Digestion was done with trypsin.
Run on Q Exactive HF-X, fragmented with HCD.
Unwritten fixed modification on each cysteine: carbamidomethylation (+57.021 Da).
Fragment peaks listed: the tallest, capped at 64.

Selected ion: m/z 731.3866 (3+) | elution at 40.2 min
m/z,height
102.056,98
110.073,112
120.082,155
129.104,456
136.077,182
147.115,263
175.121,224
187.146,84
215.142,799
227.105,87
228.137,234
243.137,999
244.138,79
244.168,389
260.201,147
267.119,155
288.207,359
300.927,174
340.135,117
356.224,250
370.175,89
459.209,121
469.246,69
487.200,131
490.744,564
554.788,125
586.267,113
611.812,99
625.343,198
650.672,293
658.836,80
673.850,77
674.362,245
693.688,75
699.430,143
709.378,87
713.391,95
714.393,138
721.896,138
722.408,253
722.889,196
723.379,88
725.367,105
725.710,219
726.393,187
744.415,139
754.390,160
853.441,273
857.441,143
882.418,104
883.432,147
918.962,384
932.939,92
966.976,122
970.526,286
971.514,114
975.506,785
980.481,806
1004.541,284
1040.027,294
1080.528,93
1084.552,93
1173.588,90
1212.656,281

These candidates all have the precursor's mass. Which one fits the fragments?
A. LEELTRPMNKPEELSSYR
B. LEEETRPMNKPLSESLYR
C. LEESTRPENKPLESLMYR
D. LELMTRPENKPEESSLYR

Choice D (LELMTRPENKPEESSLYR).

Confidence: high, 99%
Assignments:
175.121	y1
625.343	y5
754.390	y6
883.432	y7
980.481	y8
490.744	y8²⁺
554.788	y9²⁺
611.812	y10²⁺
853.441	y14²⁺
918.962	y15²⁺
975.506	y16²⁺
650.672	y16³⁺
1040.027	y17²⁺
693.688	y17³⁺
243.137	b2
356.224	b3
744.415	b6
1084.552	b9
1212.656	b10
215.142	a2
725.710	precursor-NH3³⁺
227.105	PE internal
469.246	PENK internal
102.056	imm E
136.077	imm Y